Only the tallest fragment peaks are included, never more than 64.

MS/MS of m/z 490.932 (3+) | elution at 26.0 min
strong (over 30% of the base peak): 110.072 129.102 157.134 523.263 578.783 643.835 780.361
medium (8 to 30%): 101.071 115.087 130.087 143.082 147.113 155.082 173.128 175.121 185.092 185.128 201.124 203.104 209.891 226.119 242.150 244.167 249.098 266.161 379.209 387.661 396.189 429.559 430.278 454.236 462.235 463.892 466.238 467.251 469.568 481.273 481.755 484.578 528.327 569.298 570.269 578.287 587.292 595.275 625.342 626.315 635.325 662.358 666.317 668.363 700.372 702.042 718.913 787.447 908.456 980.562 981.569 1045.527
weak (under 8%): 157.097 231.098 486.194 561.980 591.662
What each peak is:
  175.121 y1 +R
  466.238 y3 +YQ
  595.275 y4 +E
  666.317 y5 +A
  780.361 y6 +N
  908.456 y7 +K
  1045.527 y8 +H
  523.263 y8^2+
  587.292 y9^2+ +Q
  643.835 y10^2+ +L
  429.559 y10^3+
  700.372 y11^2+ +L
  467.251 y11^3+
  185.128 b2 +AL
  578.287 y9-H2O^2+
  578.783 y9-NH3^2+
  635.325 y10-NH3^2+
  787.447 b7-H2O
  157.134 a2
  242.150 int. LQ
  266.161 int. HK
  379.209 int. LQH
  101.071 Q immonium
  110.072 H immonium
Peptide: ALLQHKNAEYQR
Estimated confidence: very strong
Modifications: none | Formula: C64H103N21O19 | Intensity explained: 54% | Neutral mass: 1469.774 Da

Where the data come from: Source species: Homo sapiens. Sample conditions: material: cultured breast cancer cells; fraction: 01. For digestion, trypsin was used. Acquired with HCD fragmentation.